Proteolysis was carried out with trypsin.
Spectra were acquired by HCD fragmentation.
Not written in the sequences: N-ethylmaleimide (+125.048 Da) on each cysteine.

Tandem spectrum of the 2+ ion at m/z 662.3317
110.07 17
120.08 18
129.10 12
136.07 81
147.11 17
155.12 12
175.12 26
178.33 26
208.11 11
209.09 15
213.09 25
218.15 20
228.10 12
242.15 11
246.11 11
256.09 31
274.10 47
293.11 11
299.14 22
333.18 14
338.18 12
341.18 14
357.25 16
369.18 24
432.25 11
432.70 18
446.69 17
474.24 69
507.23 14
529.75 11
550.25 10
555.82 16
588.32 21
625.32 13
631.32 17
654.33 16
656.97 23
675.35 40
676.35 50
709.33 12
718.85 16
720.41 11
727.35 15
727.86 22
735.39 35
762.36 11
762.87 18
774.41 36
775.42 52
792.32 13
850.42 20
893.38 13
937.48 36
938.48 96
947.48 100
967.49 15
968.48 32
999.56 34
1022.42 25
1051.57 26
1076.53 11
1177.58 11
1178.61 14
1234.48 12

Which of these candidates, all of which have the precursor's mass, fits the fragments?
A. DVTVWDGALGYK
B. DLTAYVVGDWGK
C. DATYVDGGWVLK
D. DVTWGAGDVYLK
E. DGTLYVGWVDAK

Best fit: E
Matching b and y ions: 2 for A, 2 for B, 4 for C, 2 for D and 11 for E.

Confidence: 99%
Annotation:
147.11  y1
218.15  y2
333.18  y3
432.25  y4
675.35  y6
338.18  y6^2+
774.41  y7
937.48  y8
274.10  b3
550.25  b5
1177.58  b11
129.10  y1-18
256.09  b3-18
369.18  b4-18
631.32  b6-18
246.11  a3
136.07  imm Y